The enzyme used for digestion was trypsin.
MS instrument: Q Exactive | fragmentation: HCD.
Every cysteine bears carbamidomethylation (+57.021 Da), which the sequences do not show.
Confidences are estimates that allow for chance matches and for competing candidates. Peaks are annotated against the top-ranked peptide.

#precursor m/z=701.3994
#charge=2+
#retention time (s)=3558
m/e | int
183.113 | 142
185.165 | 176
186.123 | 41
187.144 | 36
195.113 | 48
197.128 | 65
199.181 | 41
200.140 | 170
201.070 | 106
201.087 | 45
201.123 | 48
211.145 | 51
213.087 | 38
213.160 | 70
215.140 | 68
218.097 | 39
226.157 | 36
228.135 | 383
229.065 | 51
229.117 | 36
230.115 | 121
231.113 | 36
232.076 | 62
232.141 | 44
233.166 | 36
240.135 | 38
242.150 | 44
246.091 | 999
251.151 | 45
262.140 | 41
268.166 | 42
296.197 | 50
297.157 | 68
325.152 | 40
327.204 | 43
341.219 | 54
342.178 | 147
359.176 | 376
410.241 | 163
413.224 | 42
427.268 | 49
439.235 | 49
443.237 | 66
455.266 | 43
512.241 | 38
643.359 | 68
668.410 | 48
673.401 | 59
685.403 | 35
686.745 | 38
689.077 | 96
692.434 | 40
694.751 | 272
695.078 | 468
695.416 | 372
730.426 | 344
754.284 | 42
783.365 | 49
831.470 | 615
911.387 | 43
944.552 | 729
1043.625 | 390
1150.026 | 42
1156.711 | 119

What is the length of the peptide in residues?
It has 14 residues.

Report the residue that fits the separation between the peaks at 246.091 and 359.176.
Peak-to-peak difference 113.085; matches leucine or isoleucine (L/I), residue mass 113.084.

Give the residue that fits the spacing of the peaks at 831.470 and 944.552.
Spacing 113.082 -> leucine or isoleucine (L/I), residue mass 113.084.

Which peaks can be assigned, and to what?
internal IV-CO (185.165); internal IT-CO (187.144); internal IT-H2O (197.128); internal NI-CO (200.140); internal IV (213.160); internal IT (215.140); a2 (218.097); internal NI (228.135); b2-NH3 (229.065); y2 (232.141); b2 (246.091); internal NIV (327.204); internal GLIG (341.219); b3 (359.176); y7 (673.401); y8 (730.426); y9 (831.470); y10 (944.552); y11 (1043.625); y12 (1156.711)

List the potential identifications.
1. MNIVITGGTGLIGR - 99%

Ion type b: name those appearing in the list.
b2 and b3.